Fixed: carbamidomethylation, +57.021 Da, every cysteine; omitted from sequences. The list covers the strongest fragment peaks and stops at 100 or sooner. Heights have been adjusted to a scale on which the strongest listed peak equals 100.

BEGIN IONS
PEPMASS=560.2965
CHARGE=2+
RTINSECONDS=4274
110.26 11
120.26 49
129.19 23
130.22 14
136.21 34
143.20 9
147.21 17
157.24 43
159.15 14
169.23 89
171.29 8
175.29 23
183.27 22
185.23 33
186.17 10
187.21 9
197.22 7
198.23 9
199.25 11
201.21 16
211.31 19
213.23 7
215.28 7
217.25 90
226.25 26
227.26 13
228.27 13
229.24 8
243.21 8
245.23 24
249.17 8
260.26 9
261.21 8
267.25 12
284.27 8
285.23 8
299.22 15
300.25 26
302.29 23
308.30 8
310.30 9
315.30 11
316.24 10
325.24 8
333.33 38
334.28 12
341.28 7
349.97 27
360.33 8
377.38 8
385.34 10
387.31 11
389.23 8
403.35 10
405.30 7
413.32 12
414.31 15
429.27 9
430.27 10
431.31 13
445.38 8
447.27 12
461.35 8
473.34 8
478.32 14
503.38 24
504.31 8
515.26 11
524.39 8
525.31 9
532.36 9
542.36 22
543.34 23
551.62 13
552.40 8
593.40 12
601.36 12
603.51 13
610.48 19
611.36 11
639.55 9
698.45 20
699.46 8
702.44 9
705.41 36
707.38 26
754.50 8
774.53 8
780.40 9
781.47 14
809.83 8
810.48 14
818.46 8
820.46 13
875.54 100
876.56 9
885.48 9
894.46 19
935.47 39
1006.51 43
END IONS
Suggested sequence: LMGISDGIWK (very strong, 99%)
PTMs: none
Monoisotopic mass: 1118.5794 Da
Matched intensity: 30%
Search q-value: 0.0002
Source protein: Uncharacterized protein (SPN3US_0222, G5DEW5)
Location: 40-49
Organism: Salmonella phage
Neutral mass: 1118.578 Da
Explained peaks:
mz,ion
129.19,y1-H2O
147.21,y1
159.15,W immonium
217.25,a2
245.23,b2
284.27,b3-H2O
302.29,b3
315.30,y2-H2O
333.33,y2
387.31,a4
503.38,y4
504.31,y4 isotope
551.62,prec-H2O++
601.36,y5-NH3
705.41,y6
818.46,y7
875.54,y8
876.56,y8 isotope
1006.51,y9

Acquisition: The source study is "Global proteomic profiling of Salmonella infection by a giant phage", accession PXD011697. Taxonomy: Salmonella phage SPN3US. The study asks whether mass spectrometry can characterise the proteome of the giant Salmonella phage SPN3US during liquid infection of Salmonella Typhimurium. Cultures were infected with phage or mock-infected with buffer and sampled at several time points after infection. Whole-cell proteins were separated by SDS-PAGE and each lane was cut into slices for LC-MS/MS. Sample conditions: material: cells; medium: M9CA medium with glucose. Digest: trypsin. Spectrometer: Orbitrap Fusion Lumos. The fragment scans are low resolution (about ±0.5 m/z).